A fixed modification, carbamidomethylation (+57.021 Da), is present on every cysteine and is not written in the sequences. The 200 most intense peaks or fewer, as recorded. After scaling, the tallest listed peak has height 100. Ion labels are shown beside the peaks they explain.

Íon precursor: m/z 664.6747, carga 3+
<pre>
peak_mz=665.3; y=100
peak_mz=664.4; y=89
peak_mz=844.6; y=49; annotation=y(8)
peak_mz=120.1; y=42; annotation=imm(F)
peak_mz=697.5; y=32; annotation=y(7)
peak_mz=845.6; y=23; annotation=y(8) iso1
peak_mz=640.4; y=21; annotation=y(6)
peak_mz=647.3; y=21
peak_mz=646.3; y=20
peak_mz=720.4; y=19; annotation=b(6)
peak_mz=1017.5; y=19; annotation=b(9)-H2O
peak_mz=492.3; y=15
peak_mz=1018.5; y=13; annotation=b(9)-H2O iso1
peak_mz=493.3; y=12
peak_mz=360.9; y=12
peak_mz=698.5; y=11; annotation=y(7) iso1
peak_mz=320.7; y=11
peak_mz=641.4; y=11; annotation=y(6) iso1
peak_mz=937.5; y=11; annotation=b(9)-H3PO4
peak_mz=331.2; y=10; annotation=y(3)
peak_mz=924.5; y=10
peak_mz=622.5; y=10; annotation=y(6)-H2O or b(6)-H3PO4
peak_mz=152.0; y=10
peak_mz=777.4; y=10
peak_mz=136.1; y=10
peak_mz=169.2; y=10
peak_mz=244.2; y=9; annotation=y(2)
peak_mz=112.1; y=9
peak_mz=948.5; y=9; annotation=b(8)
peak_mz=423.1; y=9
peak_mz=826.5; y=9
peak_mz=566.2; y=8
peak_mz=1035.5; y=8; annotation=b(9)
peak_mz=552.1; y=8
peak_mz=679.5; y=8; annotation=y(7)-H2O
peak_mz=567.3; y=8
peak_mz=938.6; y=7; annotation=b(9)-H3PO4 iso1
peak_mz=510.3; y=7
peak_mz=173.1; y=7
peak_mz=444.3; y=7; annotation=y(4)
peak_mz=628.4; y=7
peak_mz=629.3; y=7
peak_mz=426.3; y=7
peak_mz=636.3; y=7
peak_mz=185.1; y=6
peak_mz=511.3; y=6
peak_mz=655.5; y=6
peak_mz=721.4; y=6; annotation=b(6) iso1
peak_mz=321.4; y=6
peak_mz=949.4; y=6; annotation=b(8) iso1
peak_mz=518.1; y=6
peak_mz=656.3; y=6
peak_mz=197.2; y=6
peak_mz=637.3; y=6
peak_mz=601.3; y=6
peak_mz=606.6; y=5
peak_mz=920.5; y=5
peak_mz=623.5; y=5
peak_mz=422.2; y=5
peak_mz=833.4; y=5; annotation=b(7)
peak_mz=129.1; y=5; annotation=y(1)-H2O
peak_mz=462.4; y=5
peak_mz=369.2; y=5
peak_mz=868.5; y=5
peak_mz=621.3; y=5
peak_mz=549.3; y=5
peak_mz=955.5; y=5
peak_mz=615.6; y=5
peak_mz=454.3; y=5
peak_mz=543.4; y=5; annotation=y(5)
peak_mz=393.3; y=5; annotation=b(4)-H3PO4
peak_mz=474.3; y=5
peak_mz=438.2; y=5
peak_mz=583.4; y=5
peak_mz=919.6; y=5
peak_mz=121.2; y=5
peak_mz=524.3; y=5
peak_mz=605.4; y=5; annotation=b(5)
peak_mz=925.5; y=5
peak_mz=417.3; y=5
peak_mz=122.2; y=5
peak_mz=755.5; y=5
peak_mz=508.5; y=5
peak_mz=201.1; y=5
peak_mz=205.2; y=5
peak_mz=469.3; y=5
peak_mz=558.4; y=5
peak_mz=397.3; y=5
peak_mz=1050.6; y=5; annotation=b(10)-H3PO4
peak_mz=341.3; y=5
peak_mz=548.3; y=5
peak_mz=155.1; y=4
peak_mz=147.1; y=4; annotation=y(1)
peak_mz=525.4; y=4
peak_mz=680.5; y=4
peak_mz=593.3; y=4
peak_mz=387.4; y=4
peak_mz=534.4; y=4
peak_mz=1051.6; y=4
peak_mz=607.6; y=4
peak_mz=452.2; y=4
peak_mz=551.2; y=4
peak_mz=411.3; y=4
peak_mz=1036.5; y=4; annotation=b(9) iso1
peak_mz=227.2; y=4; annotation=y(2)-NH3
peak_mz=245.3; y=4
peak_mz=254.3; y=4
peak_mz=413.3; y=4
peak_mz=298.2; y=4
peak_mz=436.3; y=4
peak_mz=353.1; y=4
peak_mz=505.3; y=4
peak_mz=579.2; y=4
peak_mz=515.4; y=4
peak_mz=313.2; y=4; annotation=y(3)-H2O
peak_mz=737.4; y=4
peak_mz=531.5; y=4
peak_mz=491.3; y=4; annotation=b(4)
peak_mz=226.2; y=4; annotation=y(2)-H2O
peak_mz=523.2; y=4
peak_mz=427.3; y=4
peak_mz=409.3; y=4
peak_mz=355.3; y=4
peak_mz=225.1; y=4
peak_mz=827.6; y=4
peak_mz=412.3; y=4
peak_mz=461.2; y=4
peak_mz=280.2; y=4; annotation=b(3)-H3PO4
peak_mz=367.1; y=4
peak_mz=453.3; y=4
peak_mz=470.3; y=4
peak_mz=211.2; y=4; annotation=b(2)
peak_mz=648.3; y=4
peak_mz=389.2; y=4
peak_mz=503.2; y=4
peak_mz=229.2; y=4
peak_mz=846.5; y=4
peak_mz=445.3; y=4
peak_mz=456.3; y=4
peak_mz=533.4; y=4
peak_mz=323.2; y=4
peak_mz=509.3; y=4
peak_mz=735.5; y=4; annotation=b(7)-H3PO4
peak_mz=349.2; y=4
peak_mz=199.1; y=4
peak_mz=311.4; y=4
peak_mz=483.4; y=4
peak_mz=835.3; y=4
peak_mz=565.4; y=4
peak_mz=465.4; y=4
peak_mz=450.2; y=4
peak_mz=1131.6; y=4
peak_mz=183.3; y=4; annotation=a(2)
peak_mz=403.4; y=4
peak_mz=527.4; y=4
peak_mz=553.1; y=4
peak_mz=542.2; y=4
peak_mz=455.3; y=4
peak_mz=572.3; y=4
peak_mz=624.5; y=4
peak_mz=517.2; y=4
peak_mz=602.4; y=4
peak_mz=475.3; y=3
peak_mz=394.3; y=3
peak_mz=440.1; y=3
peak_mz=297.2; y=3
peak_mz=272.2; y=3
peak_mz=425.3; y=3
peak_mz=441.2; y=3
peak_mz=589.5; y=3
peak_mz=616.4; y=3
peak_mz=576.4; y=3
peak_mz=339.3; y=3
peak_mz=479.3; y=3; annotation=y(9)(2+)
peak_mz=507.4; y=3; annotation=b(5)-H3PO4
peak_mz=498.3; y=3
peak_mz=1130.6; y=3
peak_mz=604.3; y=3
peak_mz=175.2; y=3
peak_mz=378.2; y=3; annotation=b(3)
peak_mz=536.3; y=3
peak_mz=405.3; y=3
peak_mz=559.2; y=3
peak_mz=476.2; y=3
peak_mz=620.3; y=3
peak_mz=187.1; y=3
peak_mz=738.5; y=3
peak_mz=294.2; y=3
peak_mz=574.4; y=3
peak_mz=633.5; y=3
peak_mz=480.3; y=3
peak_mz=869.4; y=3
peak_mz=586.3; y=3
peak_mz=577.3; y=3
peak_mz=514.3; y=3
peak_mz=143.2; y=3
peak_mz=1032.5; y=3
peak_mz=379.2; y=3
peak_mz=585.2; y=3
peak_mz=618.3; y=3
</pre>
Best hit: LPS[Phospho]INDLDSIFGPVLSPK (prob. 0.95)
Modifications: phosphorylation on S3 | Monoisotopic mass: 1991.0017 Da | Error: +0.3 ppm | Explained intensity: 30%

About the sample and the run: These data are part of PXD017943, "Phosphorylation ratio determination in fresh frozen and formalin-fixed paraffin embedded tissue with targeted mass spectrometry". Biological source: Homo sapiens. Data were collected on Orbitrap Fusion Lumos. Expect fragment mass errors of up to 0.5 m/z.